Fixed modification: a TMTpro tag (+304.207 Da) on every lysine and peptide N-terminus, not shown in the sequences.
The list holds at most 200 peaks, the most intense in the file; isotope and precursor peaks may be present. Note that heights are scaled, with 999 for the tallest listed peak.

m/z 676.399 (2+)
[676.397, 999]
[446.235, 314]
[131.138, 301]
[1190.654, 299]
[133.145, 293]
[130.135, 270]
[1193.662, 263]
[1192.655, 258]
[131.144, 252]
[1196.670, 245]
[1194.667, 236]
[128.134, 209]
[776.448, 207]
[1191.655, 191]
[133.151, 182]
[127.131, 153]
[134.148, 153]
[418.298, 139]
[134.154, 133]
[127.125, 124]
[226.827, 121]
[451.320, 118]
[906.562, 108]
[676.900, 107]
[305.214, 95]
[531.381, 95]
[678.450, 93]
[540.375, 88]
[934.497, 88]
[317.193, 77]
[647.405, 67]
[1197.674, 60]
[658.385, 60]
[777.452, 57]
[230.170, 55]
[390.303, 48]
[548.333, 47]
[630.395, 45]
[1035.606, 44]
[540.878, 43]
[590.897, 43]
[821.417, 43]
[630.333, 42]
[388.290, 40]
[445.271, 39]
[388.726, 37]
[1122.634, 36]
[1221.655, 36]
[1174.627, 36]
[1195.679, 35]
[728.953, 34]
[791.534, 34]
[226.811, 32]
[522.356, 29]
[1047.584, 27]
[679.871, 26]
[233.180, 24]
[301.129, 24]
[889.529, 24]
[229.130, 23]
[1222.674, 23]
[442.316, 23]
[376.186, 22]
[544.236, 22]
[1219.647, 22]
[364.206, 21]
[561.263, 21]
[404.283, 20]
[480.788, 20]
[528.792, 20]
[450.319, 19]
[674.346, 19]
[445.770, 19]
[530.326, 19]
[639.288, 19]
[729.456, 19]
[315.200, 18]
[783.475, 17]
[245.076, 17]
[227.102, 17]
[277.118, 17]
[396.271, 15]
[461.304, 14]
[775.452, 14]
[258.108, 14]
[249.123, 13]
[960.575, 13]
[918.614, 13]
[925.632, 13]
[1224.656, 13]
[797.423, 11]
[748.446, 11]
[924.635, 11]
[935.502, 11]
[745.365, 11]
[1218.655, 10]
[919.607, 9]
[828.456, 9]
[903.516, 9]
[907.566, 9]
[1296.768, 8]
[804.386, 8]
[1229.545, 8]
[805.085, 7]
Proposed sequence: LLFLDEAAR (very strong, 99%)
Molecular formula: C56[13C]7H103N13[15N]2O17
Matched intensity: 56%
Bond coverage: 6 of 8
Precursor neutral mass: 1350.783 Da
Order not fixed by the main ion series: A7-R9
Peaks accounted for: 317.193: y3 +AAR | 446.235: y4 +E | 561.263: y5 +D | 674.346: y6 +L | 821.417: y7 +F | 934.497: y8 +L | 418.298: b1 +L | 531.381: b2 +L | 678.450: b3 +F | 791.534: b4 +L | 906.562: b5 +D | 1035.606: b6 +E | 229.130: y2-NH3 | 544.236: y5-NH3 | 804.386: y7-NH3 | 390.303: a1 | 676.397: prec++ | 376.186: internal FLD | 305.214: tag ion | 127.125: reporter | 127.131: reporter | 128.134: reporter | 130.135: reporter | 131.138: reporter | 131.144: reporter | 133.145: reporter | 133.151: reporter | 134.148: reporter | 134.154: reporter | 676.900: prec++ isotope | 907.566: b5 isotope | 935.502: y8 isotope

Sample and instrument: The protease here was trypsin. Instrument | Orbitrap Fusion Lumos.